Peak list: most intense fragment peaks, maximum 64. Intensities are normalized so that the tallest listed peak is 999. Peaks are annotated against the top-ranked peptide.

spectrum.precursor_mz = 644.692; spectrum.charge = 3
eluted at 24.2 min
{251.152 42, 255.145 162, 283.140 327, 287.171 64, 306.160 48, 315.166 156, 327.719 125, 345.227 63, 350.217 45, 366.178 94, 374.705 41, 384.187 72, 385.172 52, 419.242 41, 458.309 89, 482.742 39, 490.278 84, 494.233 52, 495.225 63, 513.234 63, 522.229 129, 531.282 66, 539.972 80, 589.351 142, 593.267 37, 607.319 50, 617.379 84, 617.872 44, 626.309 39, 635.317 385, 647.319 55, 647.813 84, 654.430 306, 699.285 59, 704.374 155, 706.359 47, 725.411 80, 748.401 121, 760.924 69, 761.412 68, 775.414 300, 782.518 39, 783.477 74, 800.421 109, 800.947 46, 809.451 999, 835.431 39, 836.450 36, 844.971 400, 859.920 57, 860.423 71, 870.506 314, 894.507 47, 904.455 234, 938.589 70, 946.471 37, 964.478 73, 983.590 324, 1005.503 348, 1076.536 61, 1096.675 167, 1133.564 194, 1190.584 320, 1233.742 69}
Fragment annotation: 251.152 int. HL, 287.171 a(4), 315.166 b(4), 327.719 y(6)++, 345.227 y(3), 385.172 int. PASE, 458.309 y(4), 522.229 int. PASEH, 635.317 int. PASEHL, 654.430 y(6), 725.411 y(13)++, 760.924 y(14)++, 783.477 y(7), 800.947 y(15)-NH3++, 809.451 y(15)++, 836.450 y(16)-NH3++, 844.971 y(16)++, 870.506 y(8), 894.507 y(17)++, 983.590 y(9), 1096.675 y(10), 1233.742 y(11)
Interpretation: GSVAPASEHLLSEPVIVAR
Estimated confidence: 99%
Modifications: none
Formula: C85H142N24O27
Share of listed intensity explained: 49%
Bonds covered: 13 of 18
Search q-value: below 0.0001
Measured neutral mass: 1931.054 Da
Order taken from the database: G1-S2, S7-E8, P14-V15, V17-R19

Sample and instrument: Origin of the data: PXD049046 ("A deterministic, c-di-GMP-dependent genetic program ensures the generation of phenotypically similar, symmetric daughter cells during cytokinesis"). The material is from Myxococcus xanthus. Sample details: material: cells; treatment: biotin 100 µM and cephalexin 35 µg/ml; time: 4 h; medium: 1% CTT liquid medium; extract: streptavidin enrichment of biotinylated proteins, on-bead tryptic digest. Enzyme used for proteolysis: trypsin. Instrument and fragmentation method: Orbitrap Exploris 480, HCD.